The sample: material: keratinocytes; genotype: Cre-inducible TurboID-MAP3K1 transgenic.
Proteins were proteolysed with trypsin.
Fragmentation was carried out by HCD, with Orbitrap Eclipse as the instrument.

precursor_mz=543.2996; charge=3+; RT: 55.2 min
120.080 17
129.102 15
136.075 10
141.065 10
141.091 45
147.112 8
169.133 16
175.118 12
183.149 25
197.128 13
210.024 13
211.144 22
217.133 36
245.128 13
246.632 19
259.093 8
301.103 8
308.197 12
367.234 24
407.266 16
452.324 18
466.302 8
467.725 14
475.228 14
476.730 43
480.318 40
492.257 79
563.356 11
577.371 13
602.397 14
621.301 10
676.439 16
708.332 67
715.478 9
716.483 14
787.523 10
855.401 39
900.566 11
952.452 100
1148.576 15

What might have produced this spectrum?
1. VGLPLPVPFSEPGYR: 0.99

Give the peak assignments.
| m/z | ion |
|---|---|
| 120.080 | immonium F |
| 129.102 | a2 |
| 136.075 | immonium Y |
| 169.133 | int PV-CO |
| 175.118 | y1 |
| 183.149 | int LP-CO |
| 197.128 | int PV |
| 211.144 | int LP |
| 217.133 | int PF-CO |
| 245.128 | int PF |
| 246.632 | y4^2 |
| 308.197 | int PLP |
| 367.234 | b4 |
| 407.266 | int PLPV |
| 452.324 | a5 |
| 467.725 | y8-H2O^2 |
| 475.228 | y4-NH3 |
| 476.730 | y8^2 |
| 480.318 | b5 |
| 492.257 | y4 |
| 577.371 | b6 |
| 621.301 | y5 |
| 676.439 | b7 |
| 708.332 | y6 |
| 855.401 | y7 |
| 952.452 | y8 |
| 1148.576 | y10 |

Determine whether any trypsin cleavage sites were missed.
There are none.